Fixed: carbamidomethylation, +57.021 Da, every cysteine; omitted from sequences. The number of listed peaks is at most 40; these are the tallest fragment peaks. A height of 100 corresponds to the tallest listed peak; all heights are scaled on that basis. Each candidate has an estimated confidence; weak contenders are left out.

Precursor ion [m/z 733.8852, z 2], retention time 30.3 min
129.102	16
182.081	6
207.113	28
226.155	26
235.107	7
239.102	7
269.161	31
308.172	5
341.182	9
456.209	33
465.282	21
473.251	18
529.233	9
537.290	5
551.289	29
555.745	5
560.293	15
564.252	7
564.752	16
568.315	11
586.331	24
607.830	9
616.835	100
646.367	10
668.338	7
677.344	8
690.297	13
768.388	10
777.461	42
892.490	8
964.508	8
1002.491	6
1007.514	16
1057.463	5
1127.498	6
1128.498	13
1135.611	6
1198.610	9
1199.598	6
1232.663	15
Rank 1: SFPKDDPSKPVHL (secure)
PTMs: none; Elemental formula: C67H103N17O20; Calculated mass: 1465.7565 Da; Bond coverage: 8 of 12; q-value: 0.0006; Protein: Large ribosomal subunit protein uL3 (RPL3, P39023); Position in protein: 31-43; Organism: Homo sapiens; Neutral mass: 1465.756 Da; Order taken from the database: S1-F2, P7-K9, P10-V11
Peaks accounted for:
616.835 → y11 2+
777.461 → y7
456.209 → PKDD internal
269.161 → y2
207.113 → a2
226.155 → PK internal
465.282 → y4
1007.514 → y9
1232.663 → y11
568.315 → y10 2+
646.367 → PSKPVH internal
607.830 → y11-H2O 2+
341.182 → PKD internal
1198.610 → b11
892.490 → y8
235.107 → b2
668.338 → b12 2+
1135.611 → y10
1002.491 → b9

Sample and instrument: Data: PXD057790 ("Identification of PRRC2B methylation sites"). Organism of origin: Homo sapiens. The sample: strain: HEK 293T; extract: chymotrypsin digest. Protease for the digest: chymotrypsin. The instrument in this experiment was Q Exactive; ions were fragmented by HCD.